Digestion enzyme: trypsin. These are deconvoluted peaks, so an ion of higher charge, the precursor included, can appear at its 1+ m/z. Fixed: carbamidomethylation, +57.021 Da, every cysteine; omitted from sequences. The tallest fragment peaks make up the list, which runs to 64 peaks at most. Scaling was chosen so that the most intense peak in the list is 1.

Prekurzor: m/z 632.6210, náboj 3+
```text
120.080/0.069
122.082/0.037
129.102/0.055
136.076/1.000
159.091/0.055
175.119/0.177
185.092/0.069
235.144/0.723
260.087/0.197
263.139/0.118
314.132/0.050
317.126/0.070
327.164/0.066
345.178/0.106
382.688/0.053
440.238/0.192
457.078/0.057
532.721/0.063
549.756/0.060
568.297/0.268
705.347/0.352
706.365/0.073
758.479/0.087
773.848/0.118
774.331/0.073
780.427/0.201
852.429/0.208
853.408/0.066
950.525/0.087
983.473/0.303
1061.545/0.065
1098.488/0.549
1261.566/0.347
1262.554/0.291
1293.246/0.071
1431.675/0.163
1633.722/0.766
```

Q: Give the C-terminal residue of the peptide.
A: R (arginine).

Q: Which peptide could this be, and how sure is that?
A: VYSDGIYDMFHQGHAR
Estimated confidence: 99%
Other possibilities: none close

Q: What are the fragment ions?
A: y1 = 175.119, y4 = 440.238, y5 = 568.297, y6 = 705.347, y7 = 852.429, y8 = 983.473, y9 = 1098.488, y9 2+ = 549.756, y10 = 1261.566, y12 = 1431.675, y13 2+ = 773.848, y14 = 1633.722, b2 = 263.139, a2 = 235.144, internal SDG = 260.087, imm F = 120.080, imm Y = 136.076

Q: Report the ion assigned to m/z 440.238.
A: It is y4 at m/z 440.238: the last 4 residues (GHAR), charge 1+.

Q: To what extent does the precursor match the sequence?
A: The error is -0.5 ppm, given a calculated m/z of 632.6213.